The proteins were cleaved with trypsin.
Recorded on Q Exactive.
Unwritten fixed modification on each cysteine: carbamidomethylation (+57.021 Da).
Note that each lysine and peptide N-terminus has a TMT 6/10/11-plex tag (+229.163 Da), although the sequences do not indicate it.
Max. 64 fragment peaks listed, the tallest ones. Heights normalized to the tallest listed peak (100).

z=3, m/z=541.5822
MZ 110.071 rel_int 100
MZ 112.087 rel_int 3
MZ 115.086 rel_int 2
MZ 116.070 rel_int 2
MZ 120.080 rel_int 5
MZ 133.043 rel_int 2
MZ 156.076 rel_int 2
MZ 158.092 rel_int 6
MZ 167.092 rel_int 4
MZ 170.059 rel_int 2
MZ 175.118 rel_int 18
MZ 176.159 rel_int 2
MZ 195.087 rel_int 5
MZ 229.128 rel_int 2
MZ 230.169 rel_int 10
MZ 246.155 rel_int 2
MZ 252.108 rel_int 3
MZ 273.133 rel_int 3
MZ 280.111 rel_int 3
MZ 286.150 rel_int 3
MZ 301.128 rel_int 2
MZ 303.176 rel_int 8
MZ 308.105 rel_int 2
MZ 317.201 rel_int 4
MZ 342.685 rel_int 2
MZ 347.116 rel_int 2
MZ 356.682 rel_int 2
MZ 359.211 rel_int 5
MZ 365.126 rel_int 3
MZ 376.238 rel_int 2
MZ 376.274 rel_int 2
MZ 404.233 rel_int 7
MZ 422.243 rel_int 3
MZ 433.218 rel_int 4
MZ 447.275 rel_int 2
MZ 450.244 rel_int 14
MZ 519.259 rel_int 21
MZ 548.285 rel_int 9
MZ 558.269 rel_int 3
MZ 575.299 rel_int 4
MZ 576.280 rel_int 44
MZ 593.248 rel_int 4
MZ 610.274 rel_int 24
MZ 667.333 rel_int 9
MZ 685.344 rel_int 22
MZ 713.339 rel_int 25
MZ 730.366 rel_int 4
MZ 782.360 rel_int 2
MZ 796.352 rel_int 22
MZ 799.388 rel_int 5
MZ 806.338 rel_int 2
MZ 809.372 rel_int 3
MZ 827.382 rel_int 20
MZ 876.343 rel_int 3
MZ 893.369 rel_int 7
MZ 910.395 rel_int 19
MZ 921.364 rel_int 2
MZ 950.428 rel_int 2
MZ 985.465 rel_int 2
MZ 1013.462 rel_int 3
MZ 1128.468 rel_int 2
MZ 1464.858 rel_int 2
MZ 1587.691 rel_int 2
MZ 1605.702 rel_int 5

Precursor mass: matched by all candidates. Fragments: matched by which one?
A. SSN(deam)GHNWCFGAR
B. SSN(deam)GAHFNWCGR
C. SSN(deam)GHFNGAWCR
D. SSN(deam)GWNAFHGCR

Candidate A. Per candidate, the matched b and y ions number 14 for A, 5 for B, 7 for C and 5 for D.

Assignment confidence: 99%
Labelled peaks:
175.118	y1
246.155	y2
303.176	y3
450.244	y4
610.274	y5
796.352	y6
910.395	y7
317.201	b1
404.233	b2
519.259	b3
576.280	b4
713.339	b5
827.382	b6
1013.462	b7
158.092	y1-17
229.128	y2-17
286.150	y3-17
433.218	y4-17
593.248	y5-17
893.369	y7-17
558.269	b4-18
809.372	b6-18
376.238	a2
548.285	a4
685.344	a5
799.388	a6
985.465	a7
167.092	int GH-28
195.087	int GH
252.108	int HN
273.133	int NW-28
280.111	int CF-28
301.128	int NW
308.105	int CF
347.116	int WC
365.126	int CFG
110.071	H immonium
112.087	R-17 immonium
120.080	F immonium
133.043	C(cam) immonium
230.169	tag ion